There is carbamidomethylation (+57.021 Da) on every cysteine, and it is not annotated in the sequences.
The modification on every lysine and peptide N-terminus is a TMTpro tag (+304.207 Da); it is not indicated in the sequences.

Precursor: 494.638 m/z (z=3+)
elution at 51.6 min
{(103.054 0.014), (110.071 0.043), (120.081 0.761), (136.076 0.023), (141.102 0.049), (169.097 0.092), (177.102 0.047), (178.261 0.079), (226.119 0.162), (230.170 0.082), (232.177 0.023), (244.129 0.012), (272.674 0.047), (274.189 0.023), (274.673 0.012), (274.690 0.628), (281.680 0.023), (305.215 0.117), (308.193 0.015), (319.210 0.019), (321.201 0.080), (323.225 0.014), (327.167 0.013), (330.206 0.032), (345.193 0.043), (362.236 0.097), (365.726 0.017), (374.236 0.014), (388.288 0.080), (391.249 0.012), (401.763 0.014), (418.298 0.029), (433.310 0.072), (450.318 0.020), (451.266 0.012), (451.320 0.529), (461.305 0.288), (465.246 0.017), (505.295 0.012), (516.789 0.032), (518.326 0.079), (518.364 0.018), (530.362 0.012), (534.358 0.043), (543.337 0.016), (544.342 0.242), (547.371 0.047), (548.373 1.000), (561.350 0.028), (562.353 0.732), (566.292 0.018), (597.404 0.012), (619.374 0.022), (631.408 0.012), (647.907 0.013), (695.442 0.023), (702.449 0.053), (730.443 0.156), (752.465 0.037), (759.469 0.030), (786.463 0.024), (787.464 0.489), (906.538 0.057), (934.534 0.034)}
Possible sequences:
#1 GVTPAGFPK, very strong
Modifications: only the fixed ones
Chemical formula: C57[13C]14H114N12[15N]4O17
Share of listed intensity explained: 83%
Cleavages seen: 7 of 8
Protein match: Palladin (Palld, Q9ET54)
Protein positions: 883-891
Stretches of unproven order: P4-A5
Annotation: 120.081 = imm. F, 141.102 = int PA-CO, 169.097 = int PA, 226.119 = int PAG, 274.690 = y2(2+), 305.215 = tag ion, 327.167 = int TPAG, 362.236 = b1, 433.310 = a2, 451.320 = y1, 461.305 = b2, 530.362 = y2-H2O, 534.358 = a3, 544.342 = b3-H2O, 548.373 = y2, 562.353 = b3, 695.442 = y3, 702.449 = a5, 730.443 = b5, 752.465 = y4, 759.469 = a6, 787.464 = b6, 906.538 = a7, 934.534 = b7

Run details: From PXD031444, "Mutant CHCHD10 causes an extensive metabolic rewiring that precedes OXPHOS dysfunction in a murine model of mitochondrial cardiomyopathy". The sample analysed here came from Mus musculus. Sample details: material: heart. enzyme=trypsin. Acquired on Orbitrap Fusion Lumos with HCD.